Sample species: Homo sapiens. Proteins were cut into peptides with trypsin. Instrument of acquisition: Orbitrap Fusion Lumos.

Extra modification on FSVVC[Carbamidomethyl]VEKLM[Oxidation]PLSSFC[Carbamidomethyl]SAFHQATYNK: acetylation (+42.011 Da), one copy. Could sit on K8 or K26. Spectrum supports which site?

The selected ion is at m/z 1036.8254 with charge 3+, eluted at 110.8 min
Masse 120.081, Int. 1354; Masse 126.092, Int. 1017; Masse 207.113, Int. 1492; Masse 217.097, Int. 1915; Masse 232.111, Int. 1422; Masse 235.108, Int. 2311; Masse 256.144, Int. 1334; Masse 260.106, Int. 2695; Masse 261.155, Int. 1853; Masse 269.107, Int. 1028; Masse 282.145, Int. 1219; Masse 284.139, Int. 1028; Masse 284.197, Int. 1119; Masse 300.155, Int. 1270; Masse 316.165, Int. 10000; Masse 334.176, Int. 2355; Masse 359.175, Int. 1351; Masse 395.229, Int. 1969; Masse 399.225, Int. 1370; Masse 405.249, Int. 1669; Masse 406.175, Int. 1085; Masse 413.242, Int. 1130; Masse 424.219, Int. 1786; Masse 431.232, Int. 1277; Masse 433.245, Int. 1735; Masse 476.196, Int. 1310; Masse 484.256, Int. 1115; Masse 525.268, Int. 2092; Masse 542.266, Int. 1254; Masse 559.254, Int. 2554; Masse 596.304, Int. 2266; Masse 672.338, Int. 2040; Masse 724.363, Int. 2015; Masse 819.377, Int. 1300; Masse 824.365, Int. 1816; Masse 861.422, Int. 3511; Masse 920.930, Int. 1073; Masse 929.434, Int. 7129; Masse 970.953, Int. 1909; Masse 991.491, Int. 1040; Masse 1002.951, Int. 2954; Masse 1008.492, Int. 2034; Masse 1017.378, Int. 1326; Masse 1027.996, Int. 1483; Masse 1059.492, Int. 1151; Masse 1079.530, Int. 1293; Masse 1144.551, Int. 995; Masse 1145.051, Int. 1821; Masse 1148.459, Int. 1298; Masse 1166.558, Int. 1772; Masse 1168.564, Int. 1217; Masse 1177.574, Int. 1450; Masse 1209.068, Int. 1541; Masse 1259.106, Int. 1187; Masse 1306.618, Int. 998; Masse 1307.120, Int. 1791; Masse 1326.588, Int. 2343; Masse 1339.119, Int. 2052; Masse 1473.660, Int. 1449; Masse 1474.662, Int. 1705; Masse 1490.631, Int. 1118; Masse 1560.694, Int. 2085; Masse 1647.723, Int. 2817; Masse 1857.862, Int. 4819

The location is K8: FSVVC[Carbamidomethyl]VEK[Acetyl]LM[Oxidation]PLSSFC[Carbamidomethyl]SAFHQATYNK. The evidence from y7 at 861.422, y16++ at 929.434 and y16 at 1857.862 fits K8 and not K26.

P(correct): 0.90
Assignments: 261.155 -> y2, 424.219 -> y3, 525.268 -> y4, 596.304 -> y5, 724.363 -> y6, 861.422 -> y7, 1008.492 -> y8, 1079.530 -> y9, 1166.558 -> y10, 1326.588 -> y11, 1473.660 -> y12, 1560.694 -> y13, 1647.723 -> y14, 824.365 -> y14++, 1857.862 -> y16, 929.434 -> y16++, 1002.951 -> y17++, 1059.492 -> y18++, 1144.551 -> y19++, 1209.068 -> y20++, 235.108 -> b2, 334.176 -> b3, 433.245 -> b4, 991.491 -> b8, 970.953 -> y17-CH4SO++, 217.097 -> b2-H2O, 316.165 -> b3-H2O, 207.113 -> a2, 405.249 -> a4, 232.111 -> int VC[Carbamidomethyl]-CO, 260.106 -> int VC[Carbamidomethyl], 282.145 -> int EK[Acetyl]-H2O, 284.197 -> int K[Acetyl]L, 300.155 -> int EK[Acetyl], 359.175 -> int VVC[Carbamidomethyl], 395.229 -> int EK[Acetyl]L-H2O, 399.225 -> int VEK[Acetyl], 413.242 -> int EK[Acetyl]L, 431.232 -> int K[Acetyl]LM[Oxidation], 559.254 -> int C[Carbamidomethyl]VEK[Acetyl], 120.081 -> immonium F, 126.092 -> immonium K(ac)-NH3, 1145.051 -> y19++ M+1, 1474.662 -> y12 M+1